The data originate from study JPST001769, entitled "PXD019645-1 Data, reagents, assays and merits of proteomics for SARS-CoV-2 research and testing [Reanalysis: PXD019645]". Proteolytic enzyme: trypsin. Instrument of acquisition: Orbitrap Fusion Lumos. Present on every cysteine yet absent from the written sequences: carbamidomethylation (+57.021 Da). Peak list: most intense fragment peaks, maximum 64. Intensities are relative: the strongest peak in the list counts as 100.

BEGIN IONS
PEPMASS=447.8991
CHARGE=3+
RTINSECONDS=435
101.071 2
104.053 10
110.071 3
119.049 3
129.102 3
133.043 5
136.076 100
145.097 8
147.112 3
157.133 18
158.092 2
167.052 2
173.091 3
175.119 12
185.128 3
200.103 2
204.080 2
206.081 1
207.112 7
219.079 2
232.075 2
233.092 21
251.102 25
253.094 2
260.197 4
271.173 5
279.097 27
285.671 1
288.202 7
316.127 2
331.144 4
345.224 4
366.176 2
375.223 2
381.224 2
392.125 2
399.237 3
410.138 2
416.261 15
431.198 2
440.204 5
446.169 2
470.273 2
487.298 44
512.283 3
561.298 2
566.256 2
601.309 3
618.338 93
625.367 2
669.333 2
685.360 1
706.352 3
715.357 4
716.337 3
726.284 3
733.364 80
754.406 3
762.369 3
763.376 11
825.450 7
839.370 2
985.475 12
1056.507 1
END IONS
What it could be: {"AITACAELHDLK": 0.90}
Mods: only the fixed ones | Elemental formula: C57H96N16O19S | Calculated mass: 1340.6758 Da | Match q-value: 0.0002 | Order taken from the database: A1-I2
Annotated peaks: 147.112 [y1], 260.197 [y2], 375.223 [y3], 512.283 [y4], 625.367 [y5], 754.406 [y6], 825.450 [y7], 985.475 [y8], 1056.507 [y9], 185.128 [b2], 129.102 [y1-H2O], 157.133 [a2], 110.071 [H immonium], 133.043 [C(cam) immonium]